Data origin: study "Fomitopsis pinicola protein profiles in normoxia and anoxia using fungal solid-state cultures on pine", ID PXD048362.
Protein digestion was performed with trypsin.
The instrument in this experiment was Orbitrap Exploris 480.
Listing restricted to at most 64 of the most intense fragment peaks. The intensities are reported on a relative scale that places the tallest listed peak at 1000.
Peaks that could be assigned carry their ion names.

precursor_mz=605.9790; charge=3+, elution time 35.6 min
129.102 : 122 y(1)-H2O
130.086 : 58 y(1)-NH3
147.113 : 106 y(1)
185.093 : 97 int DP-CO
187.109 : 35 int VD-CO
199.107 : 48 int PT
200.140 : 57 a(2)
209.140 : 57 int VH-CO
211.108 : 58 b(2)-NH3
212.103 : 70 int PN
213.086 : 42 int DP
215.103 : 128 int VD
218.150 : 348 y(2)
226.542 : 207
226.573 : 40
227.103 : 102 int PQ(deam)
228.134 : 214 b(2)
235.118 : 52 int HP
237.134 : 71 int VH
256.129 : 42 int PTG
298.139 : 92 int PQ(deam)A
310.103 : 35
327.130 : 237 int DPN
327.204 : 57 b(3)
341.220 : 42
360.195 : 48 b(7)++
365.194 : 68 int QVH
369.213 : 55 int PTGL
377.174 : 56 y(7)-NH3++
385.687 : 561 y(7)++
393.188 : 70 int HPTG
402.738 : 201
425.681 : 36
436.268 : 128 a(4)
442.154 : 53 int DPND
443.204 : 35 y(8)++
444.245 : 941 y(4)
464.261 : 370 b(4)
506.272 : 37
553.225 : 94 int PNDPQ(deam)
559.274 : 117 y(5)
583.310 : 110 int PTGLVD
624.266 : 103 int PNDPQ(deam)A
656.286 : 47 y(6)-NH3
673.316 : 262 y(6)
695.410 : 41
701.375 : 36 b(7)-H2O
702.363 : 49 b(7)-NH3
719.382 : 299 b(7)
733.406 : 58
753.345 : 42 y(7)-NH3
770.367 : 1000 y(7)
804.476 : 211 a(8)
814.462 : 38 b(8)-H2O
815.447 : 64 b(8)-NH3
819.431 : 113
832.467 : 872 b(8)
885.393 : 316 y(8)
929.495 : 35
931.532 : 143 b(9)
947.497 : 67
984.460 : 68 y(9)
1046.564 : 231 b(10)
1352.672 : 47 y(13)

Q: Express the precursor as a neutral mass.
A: 1814.915 Da, i.e. (m/z − 1.00728) × 3.

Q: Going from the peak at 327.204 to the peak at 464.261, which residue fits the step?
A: A difference of 137.057 is observed; it matches histidine (H), residue mass 137.059.

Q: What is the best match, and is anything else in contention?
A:
1) VQVHPTGLVDPNDPQ(deam)AK | 98%

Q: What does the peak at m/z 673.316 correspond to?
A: m/z 673.316 is due to y(6), that is, the last 6 residues (NDPQAK), charge 1+.